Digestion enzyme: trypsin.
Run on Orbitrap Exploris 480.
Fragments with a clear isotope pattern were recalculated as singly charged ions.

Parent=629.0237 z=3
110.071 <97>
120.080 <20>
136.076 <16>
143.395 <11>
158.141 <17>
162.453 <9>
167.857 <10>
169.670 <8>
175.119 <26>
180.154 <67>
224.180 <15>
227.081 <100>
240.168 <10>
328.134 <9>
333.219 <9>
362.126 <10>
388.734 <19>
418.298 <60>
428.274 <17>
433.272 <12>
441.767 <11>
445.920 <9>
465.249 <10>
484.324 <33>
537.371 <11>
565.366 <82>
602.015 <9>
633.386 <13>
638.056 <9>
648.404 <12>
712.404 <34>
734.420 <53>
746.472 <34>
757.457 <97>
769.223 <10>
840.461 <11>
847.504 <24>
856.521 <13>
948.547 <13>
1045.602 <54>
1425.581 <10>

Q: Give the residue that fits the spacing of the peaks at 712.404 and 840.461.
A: gap=128.057; residue=glutamine (Q); residue mass=128.059

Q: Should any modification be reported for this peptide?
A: Modified: yes (a TMTpro tag on the N-terminus and oxidation on M3).

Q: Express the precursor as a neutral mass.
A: With 1.00728 as the proton mass, (m/z − 1.00728) × 3 = 1884.049 Da.

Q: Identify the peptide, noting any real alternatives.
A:
1. [TMTpro]-LFM[Oxidation]QPTISYPIVR (prob. 99%)

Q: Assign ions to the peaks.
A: 120.080 [immonium F] | 136.076 [immonium Y] | 175.119 [y1] | 418.298 [b1] | 484.324 [y4] | 537.371 [a2] | 565.366 [b2] | 648.404 [b3-CH4SO] | 712.404 [b3] | 734.420 [y6] | 840.461 [b4] | 847.504 [y7] | 948.547 [y8] | 1045.602 [y9]